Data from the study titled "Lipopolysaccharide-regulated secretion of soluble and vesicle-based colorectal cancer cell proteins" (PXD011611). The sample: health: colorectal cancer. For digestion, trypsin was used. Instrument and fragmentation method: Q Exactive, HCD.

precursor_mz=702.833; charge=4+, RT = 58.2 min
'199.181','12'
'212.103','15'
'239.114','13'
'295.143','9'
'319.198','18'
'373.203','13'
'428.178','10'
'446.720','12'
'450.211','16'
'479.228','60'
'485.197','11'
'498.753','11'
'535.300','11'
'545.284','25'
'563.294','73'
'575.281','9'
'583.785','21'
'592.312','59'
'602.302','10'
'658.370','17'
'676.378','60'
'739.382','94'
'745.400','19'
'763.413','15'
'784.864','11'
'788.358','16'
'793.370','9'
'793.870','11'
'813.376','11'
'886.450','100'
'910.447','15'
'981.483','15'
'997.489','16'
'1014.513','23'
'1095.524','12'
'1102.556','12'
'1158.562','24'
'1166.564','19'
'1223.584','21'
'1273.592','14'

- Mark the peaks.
  y3	319.198
y4	479.228
y5	592.312
y6	739.382
y7	886.450
y8	1014.513
y10	1158.562
y11	1273.592
y14^2	793.370
b2	239.114
b5	450.211
b6	563.294
b7	676.378
b8	763.413
b9	910.447
b10	981.483
b11	1095.524
b12	1166.564
b12^2	583.785
b13	1223.584
y5-NH3	575.281
y8-NH3	997.489
y8-H2O^2	498.753
y14-NH3^2	784.864
b6-H2O	545.284
b7-H2O	658.370
b8-H2O	745.400
b8-H2O^2	373.203
b9-H2O^2	446.720
a6	535.300
int. PN	212.103
int. FF	295.143
int. PNTN(+0.98)	428.178
int. PNTN(+0.98)G	485.197
y14^2 iso1	793.870

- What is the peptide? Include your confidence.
  1. HTGPGILSM(+15.99)ANAGPNTN(+0.98)GSQFFIC(+57.02)TAK (confidence 95%)

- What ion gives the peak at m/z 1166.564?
  The ion b12 accounts for m/z 1166.564: the first 12 residues (HTGPGILSMANA), charge 1+.